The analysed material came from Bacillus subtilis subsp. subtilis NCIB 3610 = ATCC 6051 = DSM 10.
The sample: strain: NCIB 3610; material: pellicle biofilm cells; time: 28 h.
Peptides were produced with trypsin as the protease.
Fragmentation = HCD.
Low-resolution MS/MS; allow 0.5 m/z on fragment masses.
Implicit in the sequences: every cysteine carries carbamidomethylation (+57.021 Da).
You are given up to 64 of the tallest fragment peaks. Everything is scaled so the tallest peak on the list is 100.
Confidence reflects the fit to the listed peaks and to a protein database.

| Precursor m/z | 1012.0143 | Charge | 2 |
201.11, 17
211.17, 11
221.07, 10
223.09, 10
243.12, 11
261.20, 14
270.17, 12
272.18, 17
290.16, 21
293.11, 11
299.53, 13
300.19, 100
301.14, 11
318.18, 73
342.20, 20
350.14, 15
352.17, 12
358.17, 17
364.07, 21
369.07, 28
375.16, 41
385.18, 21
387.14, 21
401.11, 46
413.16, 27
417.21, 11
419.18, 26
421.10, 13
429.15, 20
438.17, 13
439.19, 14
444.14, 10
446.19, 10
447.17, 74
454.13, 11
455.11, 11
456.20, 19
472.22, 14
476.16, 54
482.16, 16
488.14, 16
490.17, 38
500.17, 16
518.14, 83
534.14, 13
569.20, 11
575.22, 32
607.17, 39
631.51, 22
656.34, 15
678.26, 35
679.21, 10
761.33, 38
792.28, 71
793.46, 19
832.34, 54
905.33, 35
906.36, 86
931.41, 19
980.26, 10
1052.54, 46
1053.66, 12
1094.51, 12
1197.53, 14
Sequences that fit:
1. IGELSSSSPIFINAMTGGGGK (almost certain)
Modified residues: none
Calculated monoisotopic mass: 2022.0092 Da
Precursor mass error: +2.4 ppm
Bonds covered: 13 of 20
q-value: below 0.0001
Protein match: Isopentenyl-diphosphate delta-isomerase (fni, P50740)
Location: 49-69
Precursor neutral mass: 2022.014 Da
Fragment assignments:
201.11, 17 = ?
211.17, 11 = ?
221.07, 10 = ?
223.09, 10 = ?
243.12, 11 = y3-H2O
261.20, 14 = y3
270.17, 12 = ?
272.18, 17 = a3
290.16, 21 = ?
293.11, 11 = ?
299.53, 13 = ?
300.19, 100 = b3
301.14, 11 = ?
318.18, 73 = y4
342.20, 20 = ?
350.14, 15 = ?
352.17, 12 = ?
358.17, 17 = ?
364.07, 21 = ?
369.07, 28 = ?
375.16, 41 = y5
385.18, 21 = a4
387.14, 21 = ?
401.11, 46 = ?
413.16, 27 = b4
417.21, 11 = ?
419.18, 26 = ?
421.10, 13 = ?
429.15, 20 = ?
438.17, 13 = ?
439.19, 14 = ?
444.14, 10 = ?
446.19, 10 = ?
447.17, 74 = ?
454.13, 11 = ?
455.11, 11 = ?
456.20, 19 = ?
472.22, 14 = a5
476.16, 54 = y6
482.16, 16 = b5-H2O
488.14, 16 = ?
490.17, 38 = ?
500.17, 16 = b5
518.14, 83 = ?
534.14, 13 = ?
569.20, 11 = b6-H2O
575.22, 32 = ?
607.17, 39 = y7
631.51, 22 = ?
656.34, 15 = b7-H2O
678.26, 35 = y8
679.21, 10 = y8 M+1
761.33, 38 = b8
792.28, 71 = y9
793.46, 19 = y9 M+1
832.34, 54 = ?
905.33, 35 = y10
906.36, 86 = ?
931.41, 19 = ?
980.26, 10 = ?
1052.54, 46 = y11
1053.66, 12 = y11 M+1
1094.51, 12 = ?
1197.53, 14 = ?